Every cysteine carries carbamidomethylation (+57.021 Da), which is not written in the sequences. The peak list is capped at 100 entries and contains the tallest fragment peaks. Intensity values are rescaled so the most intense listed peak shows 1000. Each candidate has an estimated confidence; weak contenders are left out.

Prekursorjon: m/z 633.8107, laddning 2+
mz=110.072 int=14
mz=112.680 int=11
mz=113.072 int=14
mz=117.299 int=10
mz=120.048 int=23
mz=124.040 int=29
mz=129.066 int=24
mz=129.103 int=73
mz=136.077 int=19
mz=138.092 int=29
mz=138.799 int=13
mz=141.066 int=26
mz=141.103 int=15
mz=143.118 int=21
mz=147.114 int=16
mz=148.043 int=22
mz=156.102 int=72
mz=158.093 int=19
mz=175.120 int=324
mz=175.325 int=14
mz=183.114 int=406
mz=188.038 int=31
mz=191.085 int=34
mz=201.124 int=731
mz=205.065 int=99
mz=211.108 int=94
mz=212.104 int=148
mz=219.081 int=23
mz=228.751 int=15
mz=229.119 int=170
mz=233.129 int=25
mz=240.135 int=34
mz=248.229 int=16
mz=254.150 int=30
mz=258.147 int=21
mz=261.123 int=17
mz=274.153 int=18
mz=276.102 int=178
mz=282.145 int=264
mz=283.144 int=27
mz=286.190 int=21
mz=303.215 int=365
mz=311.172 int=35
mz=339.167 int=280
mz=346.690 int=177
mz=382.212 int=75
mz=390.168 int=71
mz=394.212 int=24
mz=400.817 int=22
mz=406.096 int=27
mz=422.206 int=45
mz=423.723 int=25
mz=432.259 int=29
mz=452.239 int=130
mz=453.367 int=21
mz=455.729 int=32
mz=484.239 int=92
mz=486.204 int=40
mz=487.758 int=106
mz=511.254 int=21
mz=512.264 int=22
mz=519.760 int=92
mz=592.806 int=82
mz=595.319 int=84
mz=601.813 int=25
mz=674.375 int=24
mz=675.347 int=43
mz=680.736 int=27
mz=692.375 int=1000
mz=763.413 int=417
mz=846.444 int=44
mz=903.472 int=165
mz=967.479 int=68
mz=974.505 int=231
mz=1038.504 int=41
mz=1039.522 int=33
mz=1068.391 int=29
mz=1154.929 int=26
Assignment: EVAGM(+15.99)APYEKR - firm, 99%
Mods: oxidation on M5; Theoretical neutral mass: 1265.6074 Da; Precursor mass error: -0.5 ppm; Explained intensity: 79%; Bonds covered: 9 of 10; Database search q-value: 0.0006; Measured neutral mass: 1265.607 Da
Ion assignments:
| m/z | ion |
|---|---|
| 175.120 | y1 |
| 303.215 | y2 |
| 432.259 | y3 |
| 595.319 | y4 |
| 692.375 | y5 |
| 346.690 | y5++ |
| 763.413 | y6 |
| 382.212 | y6++ |
| 455.729 | y7++ |
| 967.479 | y8 |
| 484.239 | y8++ |
| 1038.504 | y9 |
| 519.760 | y9++ |
| 229.119 | b2 |
| 158.093 | y1-NH3 |
| 286.190 | y2-NH3 |
| 674.375 | y5-H2O |
| 675.347 | y5-NH3 |
| 903.472 | y8-CH4SO |
| 452.239 | y8-CH4SO++ |
| 974.505 | y9-CH4SO |
| 487.758 | y9-CH4SO++ |
| 211.108 | b2-H2O |
| 282.145 | b3-H2O |
| 339.167 | b4-H2O |
| 486.204 | b5-H2O |
| 511.254 | b6-CH4SO |
| 201.124 | a2 |
| 601.813 | parent-CH4SO++ |
| 129.066 | int. AG |
| 191.085 | int. M(+15.99)A-CO |
| 205.065 | int. GM(+15.99) |
| 219.081 | int. M(+15.99)A |
| 233.129 | int. PY-CO |
| 240.135 | int. EK-H2O |
| 258.147 | int. EK |
| 261.123 | int. PY |
| 276.102 | int. AGM(+15.99) |
| 390.168 | int. PYE |
| 136.077 | imm Y |

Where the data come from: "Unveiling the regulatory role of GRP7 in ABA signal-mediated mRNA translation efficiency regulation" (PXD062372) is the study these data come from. The sample under study is from Arabidopsis thaliana. The sample: material: seedlings, 3 days old; strain: Col-0; genotype: pACTIN2::FLAG-eL18y transgenic; extract: anti-FLAG immunoprecipitate; method: in-gel digest, nanoLC-MS/MS Q Exactive. Digest: trypsin. Which fragmentation method? HCD.